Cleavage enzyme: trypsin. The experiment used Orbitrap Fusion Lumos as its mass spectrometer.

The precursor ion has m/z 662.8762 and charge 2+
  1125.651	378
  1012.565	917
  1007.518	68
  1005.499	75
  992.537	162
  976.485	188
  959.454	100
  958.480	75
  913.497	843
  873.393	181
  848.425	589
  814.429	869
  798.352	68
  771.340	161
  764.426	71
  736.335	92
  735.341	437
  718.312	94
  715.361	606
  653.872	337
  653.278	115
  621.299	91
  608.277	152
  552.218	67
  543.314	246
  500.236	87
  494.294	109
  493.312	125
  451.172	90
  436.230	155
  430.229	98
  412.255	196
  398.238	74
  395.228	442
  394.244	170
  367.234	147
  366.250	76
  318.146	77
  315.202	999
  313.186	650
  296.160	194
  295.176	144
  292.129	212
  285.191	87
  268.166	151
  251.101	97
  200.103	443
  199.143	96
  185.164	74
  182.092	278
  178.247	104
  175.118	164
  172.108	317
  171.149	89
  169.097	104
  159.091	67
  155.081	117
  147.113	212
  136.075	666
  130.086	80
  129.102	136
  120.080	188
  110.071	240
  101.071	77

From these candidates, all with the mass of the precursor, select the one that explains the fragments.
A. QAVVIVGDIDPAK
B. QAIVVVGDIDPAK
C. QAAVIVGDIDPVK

B (QAIVVVGDIDPAK).

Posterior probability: 0.99
Annotated peaks: y3 = 315.202, y10 = 1012.565, y8 = 814.429, y9 = 913.497, b3 = 313.186, y7 = 715.361, b2 = 200.103, b4-NH3 = 395.228, y11 = 1125.651, parent-H2O^2 = 653.872, a2 = 172.108, b2-H2O = 182.092, y5 = 543.314, y1 = 147.113, b4 = 412.255, b3-NH3 = 296.160, b4-H2O = 394.244, b10-H2O = 992.537, b3-H2O = 295.176, y1-H2O = 129.102, b5-H2O = 493.312, b5-NH3 = 494.294, int. PA = 169.097, y4 = 430.229, int. VV = 199.143, int. VV-CO = 171.149, a3 = 285.191, y1-NH3 = 130.086, a1 = 101.071, b8-H2O = 764.426